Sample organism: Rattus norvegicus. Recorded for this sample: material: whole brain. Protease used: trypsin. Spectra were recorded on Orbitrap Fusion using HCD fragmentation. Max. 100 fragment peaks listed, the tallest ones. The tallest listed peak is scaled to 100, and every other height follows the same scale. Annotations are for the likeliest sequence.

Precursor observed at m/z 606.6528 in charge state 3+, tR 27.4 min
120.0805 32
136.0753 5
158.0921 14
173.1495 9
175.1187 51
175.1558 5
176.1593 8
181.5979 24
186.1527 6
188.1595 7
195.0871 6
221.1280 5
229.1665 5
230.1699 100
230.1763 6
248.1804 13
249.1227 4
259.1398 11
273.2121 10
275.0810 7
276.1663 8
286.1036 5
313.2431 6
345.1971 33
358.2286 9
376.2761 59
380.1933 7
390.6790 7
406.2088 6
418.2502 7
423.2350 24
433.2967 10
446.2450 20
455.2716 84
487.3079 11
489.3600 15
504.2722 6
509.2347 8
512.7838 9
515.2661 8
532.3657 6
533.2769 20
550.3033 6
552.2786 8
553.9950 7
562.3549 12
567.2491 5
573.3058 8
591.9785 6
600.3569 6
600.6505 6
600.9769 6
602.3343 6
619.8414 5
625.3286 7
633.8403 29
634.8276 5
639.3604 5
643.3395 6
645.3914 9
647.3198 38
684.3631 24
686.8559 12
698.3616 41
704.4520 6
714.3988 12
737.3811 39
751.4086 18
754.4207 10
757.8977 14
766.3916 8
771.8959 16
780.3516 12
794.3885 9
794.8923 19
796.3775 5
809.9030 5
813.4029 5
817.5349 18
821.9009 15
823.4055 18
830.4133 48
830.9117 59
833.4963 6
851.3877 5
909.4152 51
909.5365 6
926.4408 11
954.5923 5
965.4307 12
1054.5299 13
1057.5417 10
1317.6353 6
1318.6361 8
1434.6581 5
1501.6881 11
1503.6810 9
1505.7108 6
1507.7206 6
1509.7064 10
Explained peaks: 175.1187 -> y1 +R; 276.1663 -> y2 +T; 423.2350 -> y3 +F; 552.2786 -> y4 +E; 909.5365 -> y5 +K(+229.16); 455.2716 -> y5 2+; 512.7838 -> y6 2+ +D; 643.3395 -> y8 2+ +NF; 686.8559 -> y9 2+ +S; 737.3811 -> y10 2+ +T; 345.1971 -> b1 +(+229.16)-D; 446.2450 -> b2 +T; 533.2769 -> b3 +S; 647.3198 -> b4 +N; 794.3885 -> b5 +F; 909.4152 -> b6 +D; 633.8403 -> b7 2+ +K(+229.16); 698.3616 -> b8 2+ +E; 771.8959 -> b9 2+ +F; 158.0921 -> y1-NH3; 259.1398 -> y2-NH3; 406.2088 -> y3-NH3; 504.2722 -> y6-NH3 2+; 634.8276 -> y8-NH3 2+; 515.2661 -> b3-H2O; 625.3286 -> b7-NH3 2+; 418.2502 -> a2; 766.3916 -> a5; 600.6505 -> precursor-H2O 3+; 600.9769 -> precursor-NH3 3+; 221.1280 -> int(FT-CO); 249.1227 -> int(FT); 487.3079 -> int(K(+229.16)E); 602.3343 -> int(DK(+229.16)E); 120.0805 -> immonium F; 230.1699 -> cleaved tag
Best match: (+229.16)-DTSNFDK(+229.16)EFTR
ID confidence: confident, 99%
Error: +0.2 ppm
Explained intensity: 51%
Bond coverage: 10 of 10
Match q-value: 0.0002
From protein: Protein kinase C beta type (Prkcb, P68403)
Species: Rattus norvegicus
Order not shown by the fragments: none